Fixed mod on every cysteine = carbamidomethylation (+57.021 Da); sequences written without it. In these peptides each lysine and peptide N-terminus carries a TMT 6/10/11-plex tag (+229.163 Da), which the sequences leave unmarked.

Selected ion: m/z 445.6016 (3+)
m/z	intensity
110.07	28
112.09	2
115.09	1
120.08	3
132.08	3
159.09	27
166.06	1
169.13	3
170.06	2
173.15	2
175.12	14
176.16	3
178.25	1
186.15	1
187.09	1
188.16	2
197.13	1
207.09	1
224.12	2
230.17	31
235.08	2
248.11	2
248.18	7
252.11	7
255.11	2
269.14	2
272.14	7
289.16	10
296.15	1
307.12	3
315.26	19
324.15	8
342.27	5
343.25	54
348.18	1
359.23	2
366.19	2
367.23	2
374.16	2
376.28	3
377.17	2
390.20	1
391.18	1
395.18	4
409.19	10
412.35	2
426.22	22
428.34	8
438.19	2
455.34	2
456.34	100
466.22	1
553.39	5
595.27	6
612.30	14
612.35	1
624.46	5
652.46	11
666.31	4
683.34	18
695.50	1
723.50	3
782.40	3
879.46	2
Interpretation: ILPVAWHNR
Confidence: 99%
Monoisotopic mass: 1333.7822 Da; Cleavages seen: 8 of 8; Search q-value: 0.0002; Measured neutral mass: 1333.783 Da; Stretches of unproven order: none
Peak annotations: immonium H 110.07, immonium R-NH3 112.09, immonium W 159.09, internal PV-CO 169.13, y(1) 175.12, internal PV 197.13, whole tag 230.17, internal HN 252.11, y(2)-NH3 272.14, y(2) 289.16, internal WH-CO 296.15, a(1) 315.26, internal WH 324.15, b(1) 343.25, internal AWH 395.18, y(3)-NH3 409.19, y(3) 426.22, a(2) 428.34, internal WHN 438.19, b(2) 456.34, b(3) 553.39, y(4)-NH3 595.27, y(4) 612.30, a(4) 624.46, b(4) 652.46, y(5)-NH3 666.31, y(5) 683.34, a(5) 695.50, b(5) 723.50, y(6) 782.40, y(7) 879.46

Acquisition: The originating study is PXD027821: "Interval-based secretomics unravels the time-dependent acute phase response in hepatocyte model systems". The analysed material came from Homo sapiens. Conditions of this sample: material: secretome (cell culture supernatant). Protein digestion was performed with trypsin. Instrument | Q Exactive.